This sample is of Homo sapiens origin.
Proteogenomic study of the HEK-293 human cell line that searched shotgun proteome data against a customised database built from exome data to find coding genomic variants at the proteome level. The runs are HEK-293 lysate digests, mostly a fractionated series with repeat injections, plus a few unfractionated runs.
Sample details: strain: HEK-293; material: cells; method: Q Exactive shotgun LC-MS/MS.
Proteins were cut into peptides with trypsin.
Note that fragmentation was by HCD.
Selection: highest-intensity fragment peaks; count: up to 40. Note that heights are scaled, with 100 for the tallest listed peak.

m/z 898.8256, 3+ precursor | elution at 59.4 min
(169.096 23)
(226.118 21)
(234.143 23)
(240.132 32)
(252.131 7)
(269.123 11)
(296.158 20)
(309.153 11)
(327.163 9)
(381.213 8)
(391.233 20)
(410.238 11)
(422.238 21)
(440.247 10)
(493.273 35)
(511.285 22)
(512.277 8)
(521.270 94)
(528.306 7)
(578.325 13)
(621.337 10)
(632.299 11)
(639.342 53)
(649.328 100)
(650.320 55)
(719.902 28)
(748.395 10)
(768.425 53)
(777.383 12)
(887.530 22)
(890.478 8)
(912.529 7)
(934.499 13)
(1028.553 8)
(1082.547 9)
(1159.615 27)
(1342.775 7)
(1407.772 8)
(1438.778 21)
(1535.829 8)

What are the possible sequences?
  PAASLAQPPTPQPPPVNGILVPNGFSK [confident, 99%]

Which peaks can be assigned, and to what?
mz,ion
169.10,b2+
226.12,internal-QP
234.14,y2+
240.13,b3+
269.12,internal-PNG
296.16,internal-PPT
309.15,b4-H2O+
327.16,b4+
381.21,y3+
391.23,internal-PPPV
410.24,internal-LAQP
422.24,b5-H2O+
440.25,b5+
493.27,b6-H2O+
511.29,b6+
521.27,internal-PPTPQ
578.33,internal-PPVNGI
621.34,b7-H2O+
632.30,y6-NH3+
639.34,b7+
649.33,y6+
719.90,y14++
748.40,y7+
768.43,y15++
934.50,b10+
1028.55,y20++
1159.62,b12+
1438.78,y14+
1535.83,y15+